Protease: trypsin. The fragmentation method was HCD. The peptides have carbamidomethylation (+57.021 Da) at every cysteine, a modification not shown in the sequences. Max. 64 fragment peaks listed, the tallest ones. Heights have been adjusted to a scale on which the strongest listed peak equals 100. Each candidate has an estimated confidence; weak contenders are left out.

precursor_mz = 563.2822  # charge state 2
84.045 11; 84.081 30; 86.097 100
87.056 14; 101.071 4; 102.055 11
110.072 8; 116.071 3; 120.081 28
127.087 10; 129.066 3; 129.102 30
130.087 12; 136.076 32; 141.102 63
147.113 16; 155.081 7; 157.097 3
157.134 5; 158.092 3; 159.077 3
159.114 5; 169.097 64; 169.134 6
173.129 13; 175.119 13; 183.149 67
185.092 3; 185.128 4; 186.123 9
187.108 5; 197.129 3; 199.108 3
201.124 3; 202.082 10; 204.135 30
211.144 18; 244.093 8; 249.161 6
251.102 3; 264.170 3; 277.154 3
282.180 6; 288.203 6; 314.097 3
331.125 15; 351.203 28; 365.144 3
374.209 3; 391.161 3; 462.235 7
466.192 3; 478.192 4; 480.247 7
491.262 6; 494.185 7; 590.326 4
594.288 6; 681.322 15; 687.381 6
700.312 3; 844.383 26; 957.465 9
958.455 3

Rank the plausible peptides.
* APIYSNEFGK (99%)

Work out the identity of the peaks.
84.045 (imm E-H2O), 84.081 (imm K-NH3), 86.097 (imm L/I), 87.056 (imm N), 102.055 (imm E), 120.081 (imm F), 129.102 (y1-H2O), 130.087 (y1-NH3), 136.076 (imm Y), 141.102 (a2), 147.113 (y1), 169.097 (b2), 183.149 (internal PI-CO), 186.123 (y2-H2O), 187.108 (y2-NH3), 202.082 (internal SN), 204.135 (y2), 211.144 (internal PI), 244.093 (internal NE), 249.161 (internal IY-CO), 251.102 (internal YS), 264.170 (b3-H2O), 277.154 (internal IY), 282.180 (b3), 331.125 (internal SNE), 351.203 (y3), 365.144 (internal YSN), 374.209 (internal PIY), 391.161 (internal NEF), 462.235 (y4-H2O), 478.192 (internal SNEF), 480.247 (y4), 494.185 (internal YSNE), 594.288 (y5), 681.322 (y6), 844.383 (y7), 957.465 (y8)

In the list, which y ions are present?
y1, y2, y3, y4, y5, y6, y7 and y8.

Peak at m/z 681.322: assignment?
Assignment for m/z 681.322: y6, i.e. the last 6 residues (SNEFGK), charge 1+.